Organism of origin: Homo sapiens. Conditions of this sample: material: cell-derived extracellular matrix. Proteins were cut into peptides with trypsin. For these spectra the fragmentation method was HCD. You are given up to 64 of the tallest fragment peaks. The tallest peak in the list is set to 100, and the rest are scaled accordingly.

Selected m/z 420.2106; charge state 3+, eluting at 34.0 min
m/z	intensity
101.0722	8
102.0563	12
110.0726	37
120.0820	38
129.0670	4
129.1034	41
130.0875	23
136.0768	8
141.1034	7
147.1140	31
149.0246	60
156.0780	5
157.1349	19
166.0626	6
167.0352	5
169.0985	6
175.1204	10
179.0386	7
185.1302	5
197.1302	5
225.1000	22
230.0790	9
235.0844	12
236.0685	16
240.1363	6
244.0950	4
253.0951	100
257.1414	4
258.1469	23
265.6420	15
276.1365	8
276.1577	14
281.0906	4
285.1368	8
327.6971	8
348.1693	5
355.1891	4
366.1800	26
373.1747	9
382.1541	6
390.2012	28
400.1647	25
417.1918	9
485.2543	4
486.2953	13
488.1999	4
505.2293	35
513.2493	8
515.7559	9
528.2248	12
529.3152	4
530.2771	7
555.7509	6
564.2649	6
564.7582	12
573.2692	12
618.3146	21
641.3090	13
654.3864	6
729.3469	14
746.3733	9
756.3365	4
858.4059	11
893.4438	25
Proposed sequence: IDHFQLDNEK, 99%
Modified residues: none | Chemical formula: C55H83N15O19 | Calculated monoisotopic mass: 1257.5990 Da | Error: +8.7 ppm | Share of listed intensity explained: 70% | Backbone bonds with an ion: 9 of 9 | From protein: Coiled-coil domain-containing protein 80 (CCDC80, Q76M96) | Location: 673-682 | Observed mass: 1257.610 Da
Ion assignments:
mz,ion
101.07,Imm-Q
102.06,Imm-E
110.07,Imm-H
120.08,Imm-F
129.10,y1-H2O
130.09,y1-NH3
147.11,y1
225.10,int DH-CO
230.08,int DN
244.10,int NE
253.10,int DH
257.14,int HF-CO
258.15,y2-H2O
276.14,int FQ
276.16,y2
285.14,int HF
348.17,b3-H2O
366.18,b3
373.17,y3-NH3
390.20,y3
400.16,int DHF
485.25,a4
488.20,y4-NH3
505.23,y4
513.25,b4
515.76,y8(2+)
528.22,int DHFQ
564.26,y9-H2O(2+)
564.76,y9-NH3(2+)
573.27,y9(2+)
618.31,y5
641.31,b5
729.35,y6-NH3
746.37,y6
893.44,y7